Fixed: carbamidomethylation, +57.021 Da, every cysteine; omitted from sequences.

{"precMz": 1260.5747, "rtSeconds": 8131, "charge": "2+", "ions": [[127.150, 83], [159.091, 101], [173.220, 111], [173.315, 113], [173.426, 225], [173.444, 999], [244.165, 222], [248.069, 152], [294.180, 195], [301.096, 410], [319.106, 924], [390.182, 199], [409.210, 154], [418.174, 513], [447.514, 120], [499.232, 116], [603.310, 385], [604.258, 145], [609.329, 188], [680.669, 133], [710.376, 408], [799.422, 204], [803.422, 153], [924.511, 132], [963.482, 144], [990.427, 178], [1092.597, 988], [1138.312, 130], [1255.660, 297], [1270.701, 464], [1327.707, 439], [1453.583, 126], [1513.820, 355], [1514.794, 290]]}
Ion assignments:
| m/z | ion |
|---|---|
| 1092.597 | y10+ |
| 319.106 | b3+ |
| 418.174 | b4+ |
| 301.096 | b3-H2O+ |
| 710.376 | y6+ |
| 1255.660 | y11+ |
| 390.182 | a4+ |
| 294.180 | y2+ |
| 609.329 | y5+ |
| 409.210 | y3+ |
| 248.069 | b2+ |
| 604.258 | b5+ |
| 924.511 | y8+ |
| 159.091 | imm(W) |
Peptide call: CSAVWSEDGCIYPATITSIDFK 99%
Chemical formula: C111H166N26O37S2
Precursor error: -0.0 ppm
Bond coverage: 11 of 21
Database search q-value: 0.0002
Precursor neutral mass: 2519.135 Da
Order not fixed by the main ion series: C1-S2, S6-I11, P13-A14, T15-I16, S18-I19, F21-K22

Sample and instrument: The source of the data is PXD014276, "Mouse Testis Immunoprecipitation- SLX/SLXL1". Organism(s): Mus musculus. Recorded for this sample: material: testis lysate; treatment: SLX/SLXL1 antibody immunoprecipitation. Protein digestion was performed with trypsin. Spectra were acquired by HCD fragmentation.